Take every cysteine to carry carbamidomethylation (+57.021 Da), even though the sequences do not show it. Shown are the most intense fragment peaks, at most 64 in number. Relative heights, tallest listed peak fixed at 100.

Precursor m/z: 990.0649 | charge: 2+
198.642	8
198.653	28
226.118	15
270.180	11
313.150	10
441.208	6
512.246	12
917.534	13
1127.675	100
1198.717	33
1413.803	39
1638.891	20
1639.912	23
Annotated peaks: 917.534: y8, 1127.675: y10, 1198.717: y11, 1413.803: y13, 1638.891: y15, 270.180: b3, 226.118: int PQ, 313.150: int PQS, 441.208: int PQSQ, 512.246: int PQSQA
Proposed peptide: VLGAPQSQAPLTTTVINIR (90%)
Modifications: none
Theoretical neutral mass: 1978.1211 Da
Mass error: -3.0 ppm
Explained intensity: 81%
Neutral mass: 1978.115 Da
Order not shown by the fragments: V1-G3, P5-Q6, S7-Q8, P10-L11, T12-R19

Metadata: Taxonomy: Bos taurus. Experimental condition: strain: TBL20 (BL20 infected with Theileria annulata Hissar); material: extracellular vesicles from culture supernatant; treatment: Theileria annulata infection; time: 12 hours conditioning; medium: RPMI with 20% EV-depleted fetal calf serum; extract: ultracentrifugation EV pellet, tryptic digest. Proteins were cut into peptides with trypsin. For these measurements the instrument was Q Exactive.